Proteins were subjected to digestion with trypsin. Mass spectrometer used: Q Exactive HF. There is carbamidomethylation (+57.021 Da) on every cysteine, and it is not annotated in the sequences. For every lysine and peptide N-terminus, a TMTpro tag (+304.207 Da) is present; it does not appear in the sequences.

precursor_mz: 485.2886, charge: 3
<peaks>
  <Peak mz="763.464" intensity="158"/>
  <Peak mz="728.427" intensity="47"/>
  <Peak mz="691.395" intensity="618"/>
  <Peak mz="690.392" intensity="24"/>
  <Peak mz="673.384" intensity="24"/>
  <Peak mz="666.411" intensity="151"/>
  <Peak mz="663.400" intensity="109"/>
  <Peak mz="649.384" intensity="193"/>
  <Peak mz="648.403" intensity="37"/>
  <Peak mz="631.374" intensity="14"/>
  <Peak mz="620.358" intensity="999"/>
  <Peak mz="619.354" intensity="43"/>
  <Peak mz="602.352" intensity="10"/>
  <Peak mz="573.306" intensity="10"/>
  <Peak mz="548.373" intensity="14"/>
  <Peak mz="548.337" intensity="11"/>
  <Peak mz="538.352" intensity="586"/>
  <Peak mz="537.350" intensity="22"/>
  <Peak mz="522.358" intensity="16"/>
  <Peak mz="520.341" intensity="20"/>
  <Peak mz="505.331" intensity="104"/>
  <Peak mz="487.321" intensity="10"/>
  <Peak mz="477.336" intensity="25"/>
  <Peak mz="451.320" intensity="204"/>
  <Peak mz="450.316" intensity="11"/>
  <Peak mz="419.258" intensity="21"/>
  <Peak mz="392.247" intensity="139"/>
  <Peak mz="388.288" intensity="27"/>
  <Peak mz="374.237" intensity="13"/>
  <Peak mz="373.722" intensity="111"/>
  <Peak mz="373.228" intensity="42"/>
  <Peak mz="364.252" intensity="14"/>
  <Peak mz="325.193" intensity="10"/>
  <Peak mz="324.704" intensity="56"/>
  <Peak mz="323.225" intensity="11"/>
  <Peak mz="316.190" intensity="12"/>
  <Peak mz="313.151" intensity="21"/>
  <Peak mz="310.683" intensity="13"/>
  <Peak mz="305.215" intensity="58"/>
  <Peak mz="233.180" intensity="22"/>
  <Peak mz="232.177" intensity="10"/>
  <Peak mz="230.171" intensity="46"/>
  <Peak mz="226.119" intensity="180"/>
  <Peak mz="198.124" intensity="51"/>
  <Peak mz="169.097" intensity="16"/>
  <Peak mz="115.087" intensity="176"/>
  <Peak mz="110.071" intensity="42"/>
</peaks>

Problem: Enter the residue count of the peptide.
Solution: 8 residues long.

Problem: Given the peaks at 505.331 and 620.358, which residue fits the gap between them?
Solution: The peaks are 115.027 apart, matching aspartate (D) with residue mass 115.027.

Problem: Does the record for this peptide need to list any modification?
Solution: Nope.

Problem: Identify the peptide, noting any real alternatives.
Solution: SIDAPQSK
Conf.: 99%
Close rivals: none

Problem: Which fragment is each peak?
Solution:
620.36  b3
691.40  b4
538.35  y2
451.32  y1
649.38  y3-NH3
226.12  internal PQ
763.46  y4
666.41  y3
392.25  b1
373.72  y4-NH3²⁺
663.40  a4
505.33  b2
305.22  cleaved tag
324.70  y3-H2O²⁺
198.12  internal PQ-CO
373.23  y4-H2O²⁺
648.40  y3-H2O
477.34  a2
673.38  b4-H2O
313.15  internal PQS
520.34  y2-H2O
169.10  internal AP
364.25  a1
487.32  b2-H2O
602.35  b3-H2O
325.19  y3-NH3²⁺

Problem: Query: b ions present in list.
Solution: b1, b2, b3 and b4.

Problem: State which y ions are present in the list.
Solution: y1, y2, y3 and y4.